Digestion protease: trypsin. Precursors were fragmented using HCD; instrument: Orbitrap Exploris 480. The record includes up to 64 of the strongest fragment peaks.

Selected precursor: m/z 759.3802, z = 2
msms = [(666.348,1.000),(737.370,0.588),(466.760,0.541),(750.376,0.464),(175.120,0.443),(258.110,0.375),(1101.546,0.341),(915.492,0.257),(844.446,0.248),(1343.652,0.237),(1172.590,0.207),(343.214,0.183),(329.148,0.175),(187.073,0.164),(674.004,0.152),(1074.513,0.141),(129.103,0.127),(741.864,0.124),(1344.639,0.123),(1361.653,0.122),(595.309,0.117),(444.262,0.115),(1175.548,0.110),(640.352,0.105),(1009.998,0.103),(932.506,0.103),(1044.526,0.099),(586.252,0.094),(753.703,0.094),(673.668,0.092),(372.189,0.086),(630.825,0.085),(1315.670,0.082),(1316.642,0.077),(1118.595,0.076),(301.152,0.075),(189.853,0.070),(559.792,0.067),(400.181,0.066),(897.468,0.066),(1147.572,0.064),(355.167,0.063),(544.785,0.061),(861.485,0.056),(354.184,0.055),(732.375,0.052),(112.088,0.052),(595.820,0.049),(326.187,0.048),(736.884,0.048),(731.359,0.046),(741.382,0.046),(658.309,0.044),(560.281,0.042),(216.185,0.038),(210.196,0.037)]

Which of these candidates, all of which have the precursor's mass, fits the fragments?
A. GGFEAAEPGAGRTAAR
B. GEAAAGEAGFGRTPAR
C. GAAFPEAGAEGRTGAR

It is B, GEAAAGEAGFGRTPAR. Compare the matched b and y ions: 2 for A, 18 for B and 3 for C.

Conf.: 0.99
Matched peaks: 112.088 = imm. R-NH3, 175.120 = y1, 187.073 = b2, 258.110 = b3, 301.152 = a4, 326.187 = y3-NH3, 329.148 = b4, 343.214 = y3, 372.189 = a5, 400.181 = b5, 444.262 = y4, 466.760 = y9++, 559.792 = y11++, 586.252 = b7, 595.309 = y12++, 630.825 = y13++, 640.352 = y6-NH3, 666.348 = y14++, 750.376 = parent-H2O++, 844.446 = y8-NH3, 861.485 = y8, 915.492 = y9-NH3, 932.506 = y9, 1044.526 = y10-NH3, 1074.513 = b12, 1101.546 = y11-NH3, 1118.595 = y11, 1172.590 = y12-NH3, 1175.548 = b13, 1343.652 = b15